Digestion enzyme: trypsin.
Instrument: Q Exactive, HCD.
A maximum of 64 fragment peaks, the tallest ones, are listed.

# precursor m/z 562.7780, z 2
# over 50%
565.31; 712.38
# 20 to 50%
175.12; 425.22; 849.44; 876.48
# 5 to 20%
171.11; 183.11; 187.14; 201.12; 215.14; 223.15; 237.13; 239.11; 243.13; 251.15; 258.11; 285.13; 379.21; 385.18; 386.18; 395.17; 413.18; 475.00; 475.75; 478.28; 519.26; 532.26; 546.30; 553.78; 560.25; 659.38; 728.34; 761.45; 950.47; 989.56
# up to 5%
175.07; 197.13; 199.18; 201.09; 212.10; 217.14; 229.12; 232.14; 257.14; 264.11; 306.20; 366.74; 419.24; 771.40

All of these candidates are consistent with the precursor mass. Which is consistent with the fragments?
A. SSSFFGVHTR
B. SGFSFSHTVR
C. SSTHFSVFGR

C; SSTHFSVFGR.

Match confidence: 99%
Peak identities: 175.07 [b2], 175.12 [y1], 232.14 [y2], 239.11 [internal TH], 257.14 [internal HF-CO], 258.11 [b3-H2O], 285.13 [internal HF], 379.21 [y3], 385.18 [a4], 386.18 [internal THF], 395.17 [b4-H2O], 413.18 [b4], 425.22 [y7^2], 475.75 [y8^2], 478.28 [y4], 519.26 [y9^2], 532.26 [a5], 553.78 [p-H2O^2], 560.25 [b5], 565.31 [y5], 712.38 [y6], 728.34 [b7-H2O], 849.44 [y7]